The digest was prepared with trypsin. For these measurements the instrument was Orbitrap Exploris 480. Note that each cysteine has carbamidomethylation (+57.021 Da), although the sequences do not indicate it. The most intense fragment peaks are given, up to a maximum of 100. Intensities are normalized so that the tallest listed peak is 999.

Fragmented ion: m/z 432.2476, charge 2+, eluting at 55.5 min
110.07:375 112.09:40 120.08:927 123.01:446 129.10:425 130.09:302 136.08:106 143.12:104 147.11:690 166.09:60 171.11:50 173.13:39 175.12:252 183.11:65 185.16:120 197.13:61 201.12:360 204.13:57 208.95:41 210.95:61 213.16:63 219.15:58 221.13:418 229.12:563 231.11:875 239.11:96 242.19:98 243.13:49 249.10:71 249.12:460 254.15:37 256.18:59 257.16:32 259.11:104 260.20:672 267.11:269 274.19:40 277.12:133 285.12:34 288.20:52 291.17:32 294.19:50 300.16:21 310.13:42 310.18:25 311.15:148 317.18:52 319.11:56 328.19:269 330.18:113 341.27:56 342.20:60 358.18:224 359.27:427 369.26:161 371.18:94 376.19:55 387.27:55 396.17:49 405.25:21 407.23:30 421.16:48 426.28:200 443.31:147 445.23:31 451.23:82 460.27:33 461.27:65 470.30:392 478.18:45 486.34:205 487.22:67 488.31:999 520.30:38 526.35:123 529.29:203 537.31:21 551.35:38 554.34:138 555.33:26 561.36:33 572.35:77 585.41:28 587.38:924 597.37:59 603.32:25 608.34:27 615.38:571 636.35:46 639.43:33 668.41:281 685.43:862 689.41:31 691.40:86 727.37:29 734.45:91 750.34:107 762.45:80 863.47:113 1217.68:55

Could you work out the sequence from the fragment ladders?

The precursor's neutral mass is 862.481 Da, given m/z 432.2476 and charge 2+.

y ladder (C-terminus first), start = water + proton (19.018):
y1 147.11: +128.09 = K
y2 260.20: +113.09 = L/I
y3 359.27: +99.07 = V
y4 488.31: +129.04 = E
y5 587.38: +99.07 = V
y6 734.45: +147.07 = F
The whole peptide (MH+) lies 129.04 above the last y ion, matching E

Start at 1.007 (a proton) and follow the b series from the N-terminus:
b2 277.12: +276.11 = a gap that may be E + F (this step gives no order)
b3 376.19: +99.07 = V

The peptide assignment is EFVEVLK, for which the calculated mass is 862.480 Da. The ladders do not distinguish L from I.

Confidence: confident, 99%
Interpreted peaks: {"y1": 147.11, "y2": 260.20, "y3": 359.27, "y4": 488.31, "y5": 587.38, "y5^2": 294.19, "y6": 734.45, "b2": 277.12, "b3": 376.19, "y1-H2O": 129.10, "y1-NH3": 130.09, "y2-H2O": 242.19, "y4-H2O": 470.30, "b2-H2O": 259.11, "b3-H2O": 358.18, "b4-H2O": 487.22, "a2": 249.12, "internal VEV-H2O": 310.18, "internal VEV": 328.19, "internal EVL": 342.20, "imm. F": 120.08}